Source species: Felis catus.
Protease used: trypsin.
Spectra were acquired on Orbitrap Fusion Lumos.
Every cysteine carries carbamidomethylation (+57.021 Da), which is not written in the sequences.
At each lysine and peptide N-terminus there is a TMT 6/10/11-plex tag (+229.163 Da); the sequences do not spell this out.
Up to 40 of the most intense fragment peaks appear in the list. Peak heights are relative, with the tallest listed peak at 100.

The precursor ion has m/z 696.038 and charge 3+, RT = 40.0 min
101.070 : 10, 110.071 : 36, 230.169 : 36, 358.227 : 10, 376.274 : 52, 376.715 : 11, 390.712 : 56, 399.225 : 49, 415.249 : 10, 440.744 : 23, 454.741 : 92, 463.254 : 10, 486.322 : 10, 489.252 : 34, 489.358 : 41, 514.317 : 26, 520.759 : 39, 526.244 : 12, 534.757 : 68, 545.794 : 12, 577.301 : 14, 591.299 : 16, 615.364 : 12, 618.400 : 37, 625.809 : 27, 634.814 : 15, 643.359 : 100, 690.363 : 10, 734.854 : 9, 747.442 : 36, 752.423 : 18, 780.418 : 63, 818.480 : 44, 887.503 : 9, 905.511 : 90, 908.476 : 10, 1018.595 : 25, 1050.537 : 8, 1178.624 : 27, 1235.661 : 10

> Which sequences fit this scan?
QGVEHQCLSAEELK
How sure: confident
Other contenders: -

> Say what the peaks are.
* 376.274 = y1
* 489.358 = y2
* 618.400 = y3
* 747.442 = y4
* 818.480 = y5
* 905.511 = y6
* 1018.595 = y7
* 1178.624 = y8
* 358.227 = b1
* 415.249 = b2
* 514.317 = b3
* 643.359 = b4
* 780.418 = b5
* 390.712 = b5++
* 908.476 = b6
* 454.741 = b6++
* 534.757 = b7++
* 591.299 = b8++
* 634.814 = b9++
* 734.854 = b11++
* 887.503 = y6-H2O
* 526.244 = b7-NH3++
* 625.809 = b9-H2O++
* 486.322 = a3
* 615.364 = a4
* 752.423 = a5
* 690.363 = p-NH3+++
* 101.070 = Q immonium
* 110.071 = H immonium
* 230.169 = cleaved tag

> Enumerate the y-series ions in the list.
y1, y2, y3, y4, y5, y6, y7 and y8.

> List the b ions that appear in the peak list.
b1, b2, b3, b4, b5, b6, b7, b8, b9 and b11.